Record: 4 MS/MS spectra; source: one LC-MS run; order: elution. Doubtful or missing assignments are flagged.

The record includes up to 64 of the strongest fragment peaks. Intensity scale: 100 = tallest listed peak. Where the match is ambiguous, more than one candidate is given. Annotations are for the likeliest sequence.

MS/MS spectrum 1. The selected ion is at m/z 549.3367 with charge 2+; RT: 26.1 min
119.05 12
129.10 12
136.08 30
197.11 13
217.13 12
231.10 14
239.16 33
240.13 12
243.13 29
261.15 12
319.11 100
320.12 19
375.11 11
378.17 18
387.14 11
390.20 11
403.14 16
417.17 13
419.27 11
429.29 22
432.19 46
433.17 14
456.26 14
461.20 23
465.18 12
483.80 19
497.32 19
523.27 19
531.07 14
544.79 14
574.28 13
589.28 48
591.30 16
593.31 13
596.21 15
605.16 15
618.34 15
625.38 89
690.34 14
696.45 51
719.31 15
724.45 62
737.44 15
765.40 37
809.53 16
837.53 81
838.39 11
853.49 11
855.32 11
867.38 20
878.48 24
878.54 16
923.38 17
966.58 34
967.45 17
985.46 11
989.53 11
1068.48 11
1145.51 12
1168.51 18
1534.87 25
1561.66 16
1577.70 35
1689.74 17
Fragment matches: 497.32 b4, 625.38 b5, 724.45 b6, 837.53 b7, 419.27 b7^2, 966.58 b8, 243.13 y2-H2O, 696.45 a6, 809.53 a7
Matches: {"RLINQVLEL": "high, 85%"}

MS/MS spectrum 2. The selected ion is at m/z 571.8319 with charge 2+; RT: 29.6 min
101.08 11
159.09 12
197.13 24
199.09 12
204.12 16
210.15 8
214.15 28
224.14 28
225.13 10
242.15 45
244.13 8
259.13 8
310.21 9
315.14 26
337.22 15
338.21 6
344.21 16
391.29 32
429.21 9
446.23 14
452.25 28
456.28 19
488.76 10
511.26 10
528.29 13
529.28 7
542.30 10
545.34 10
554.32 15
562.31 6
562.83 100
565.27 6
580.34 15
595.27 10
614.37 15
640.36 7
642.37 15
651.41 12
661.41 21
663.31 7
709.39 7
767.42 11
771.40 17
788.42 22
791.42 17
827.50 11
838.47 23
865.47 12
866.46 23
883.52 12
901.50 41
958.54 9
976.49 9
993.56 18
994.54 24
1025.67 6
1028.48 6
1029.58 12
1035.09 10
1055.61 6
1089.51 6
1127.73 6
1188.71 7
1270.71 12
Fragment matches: 446.23 y3, 788.42 y6, 901.50 y7, 242.15 b2, 883.52 b7, 429.21 y3-NH3, 528.29 y4-NH3, 771.40 y6-NH3, 224.14 b2-H2O, 337.22 b3-H2O, 338.21 b3-NH3, 452.25 b4-H2O, 580.34 b5-H2O, 865.47 b7-H2O, 866.46 b7-NH3, 993.56 b8-H2O, 994.54 b8-NH3, 214.15 a2, 562.83 precursor-H2O^2, 244.13 int DK, 315.14 int WQ, 542.30 int KVWQ, 159.09 Imm-W
Matches: {"QLIDKVWQL": "very low, 35%", "LQLQITEAAR": "very low, 10%"}

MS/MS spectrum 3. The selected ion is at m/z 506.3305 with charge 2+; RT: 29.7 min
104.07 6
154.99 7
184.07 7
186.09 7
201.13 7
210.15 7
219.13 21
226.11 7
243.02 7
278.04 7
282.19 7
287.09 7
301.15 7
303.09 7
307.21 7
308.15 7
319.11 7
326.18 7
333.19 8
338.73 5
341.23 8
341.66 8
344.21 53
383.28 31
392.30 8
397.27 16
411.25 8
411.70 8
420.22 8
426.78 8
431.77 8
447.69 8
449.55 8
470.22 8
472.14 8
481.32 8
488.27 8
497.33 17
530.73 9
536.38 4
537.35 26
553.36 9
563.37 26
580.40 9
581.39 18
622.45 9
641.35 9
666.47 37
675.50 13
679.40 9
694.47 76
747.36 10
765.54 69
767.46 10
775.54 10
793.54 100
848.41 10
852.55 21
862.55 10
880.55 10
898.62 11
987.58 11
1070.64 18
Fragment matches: 219.13 y2, 383.28 b3, 581.39 b5, 694.47 b6, 793.54 b7, 397.27 b7^2, 880.55 b8, 563.37 b5-H2O, 282.19 b5-H2O^2, 338.73 b6-H2O^2, 775.54 b7-H2O, 862.55 b8-H2O, 431.77 b8-H2O^2, 666.47 a6, 765.54 a7, 497.33 precursor-H2O^2
Matches: {"RLIPTLVSI": "high, 85%"}

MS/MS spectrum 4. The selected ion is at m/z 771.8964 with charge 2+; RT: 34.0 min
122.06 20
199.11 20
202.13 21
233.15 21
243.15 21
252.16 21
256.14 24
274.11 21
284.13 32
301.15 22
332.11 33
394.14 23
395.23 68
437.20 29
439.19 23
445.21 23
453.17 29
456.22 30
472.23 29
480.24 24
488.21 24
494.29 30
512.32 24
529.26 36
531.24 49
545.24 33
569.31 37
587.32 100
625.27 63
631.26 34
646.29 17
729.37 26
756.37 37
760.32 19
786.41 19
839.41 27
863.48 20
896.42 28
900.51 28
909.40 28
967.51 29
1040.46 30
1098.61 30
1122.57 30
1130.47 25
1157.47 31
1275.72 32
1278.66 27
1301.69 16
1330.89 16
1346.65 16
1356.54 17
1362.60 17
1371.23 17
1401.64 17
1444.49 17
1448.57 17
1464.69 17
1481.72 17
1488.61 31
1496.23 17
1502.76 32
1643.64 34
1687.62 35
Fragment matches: no assignments
Matches: unknown

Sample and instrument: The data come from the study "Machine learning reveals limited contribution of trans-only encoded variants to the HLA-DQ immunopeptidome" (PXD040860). Material from Homo sapiens was analysed. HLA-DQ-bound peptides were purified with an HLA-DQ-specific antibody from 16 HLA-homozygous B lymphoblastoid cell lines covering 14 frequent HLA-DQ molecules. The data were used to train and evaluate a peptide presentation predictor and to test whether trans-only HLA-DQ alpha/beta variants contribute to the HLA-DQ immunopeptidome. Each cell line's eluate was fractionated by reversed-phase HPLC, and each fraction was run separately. Sample details: run type: fraction series; strain: IHW09093; material: HLA-homozygous B lymphoblastoid cells; medium: RPMI with 15% fetal bovine serum and sodium pyruvate; extract: HLA-DQ-bound peptides (SPVL3 antibody affinity eluate); fraction: RP-HPLC fraction 24. The peptides went into the measurement without being digested by a protease. Spectra from TripleTOF 5600.